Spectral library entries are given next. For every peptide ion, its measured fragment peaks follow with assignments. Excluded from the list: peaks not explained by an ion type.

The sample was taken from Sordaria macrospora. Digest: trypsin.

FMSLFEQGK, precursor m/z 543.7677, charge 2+
{251.121, 100} a2
{808.420, 94} y7
{120.081, 77} immonium F
{608.300, 43} y5
{279.116, 19} b2
{332.192, 19} y3
{315.165, 16} y3-NH3
{461.234, 15} y4
{721.389, 14} y6
{939.455, 11} y8
{348.137, 11} b3-H2O
{277.118, 10} int. FE
{443.224, 10} y4-H2O
{204.135, 9} y2
{366.148, 9} b3
{314.183, 9} y3-H2O
{201.123, 7} int. SL
{173.128, 7} int. SL-CO
{405.175, 7} int. FEQ
{477.235, 6} int. SLFE
{348.190, 6} int. SLF
{129.102, 6} y1-H2O
{86.097, 4} immonium L/I
{790.411, 4} y7-H2O
{791.394, 3} y7-NH3
{147.112, 3} y1
{84.081, 3} immonium K-NH3
{101.071, 3} immonium Q
{219.079, 2} int. MS
{591.274, 2} y5-NH3
{240.096, 2} int. EQ-H2O
{258.108, 2} int. EQ
{330.181, 2} int. SLF-H2O
{186.087, 2} int. QG
{249.123, 1} int. FE-CO
{390.203, 1} int. LFE
{186.123, 1} y2-H2O
Certainty: 99%

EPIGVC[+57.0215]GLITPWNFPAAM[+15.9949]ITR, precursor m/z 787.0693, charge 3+
{775.413, 100} y7
{711.413, 71} y7-CH4SO
{398.182, 28} int. PWN
{972.524, 22} y9-CH4SO
{1036.526, 18} y9
{284.139, 16} int. PW
{1040.548, 16} b10
{922.484, 15} y8
{478.263, 14} b5-H2O
{858.483, 13} y8-CH4SO
{256.144, 13} int. PW-CO
{826.416, 13} b8
{939.492, 11} b9
{379.200, 11} b4-H2O
{678.360, 10} y6
{808.407, 7} b8-H2O
{1022.532, 7} b10-H2O
{331.145, 6} int. C[+57.0215]GL
{614.367, 6} y6-CH4SO
{695.314, 4} b7-H2O
{510.258, 4} y9-NH3^2
{175.119, 4} y1
{1319.638, 3} y11
{607.326, 3} y5
{301.130, 3} int. WN
{713.326, 3} b7
{798.419, 2} a8
{638.289, 2} b6-H2O
{536.297, 2} y4
{656.309, 2} b6
{169.096, 2} int. PA
{389.256, 2} y3
{543.329, 2} y5-CH4SO
Certainty: 99%

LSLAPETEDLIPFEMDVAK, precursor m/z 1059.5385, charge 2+
{936.451, 100} y8
{296.196, 31} b3-H2O
{685.303, 14} int. PETEDL
{572.215, 11} int. PETED
{1049.529, 10} y9
{314.207, 10} b3
{1277.639, 9} y11
{620.238, 9} int. PFEMD
{1733.835, 8} y15
{201.123, 8} b2
{272.161, 7} int. SLA
{227.102, 7} int. PE
{385.243, 6} b4
{457.193, 6} int. PETE
{328.150, 5} int. PET
{1162.597, 5} y10
{374.171, 4} int. PFE
{938.446, 4} b9-H2O
{563.284, 4} y5
{692.322, 4} y6
{1507.711, 4} y13
{199.107, 3} int. PE-CO
{719.302, 3} int. PFEMDV
{310.139, 3} int. PET-H2O
{317.219, 2} y3
{218.149, 2} y2
{1716.789, 2} y15-NH3
{1406.671, 2} y12
{357.249, 2} a4
{858.904, 2} y15-NH3^2
{839.383, 1} y7
{173.128, 1} a2
{432.244, 1} y4
Certainty: 99%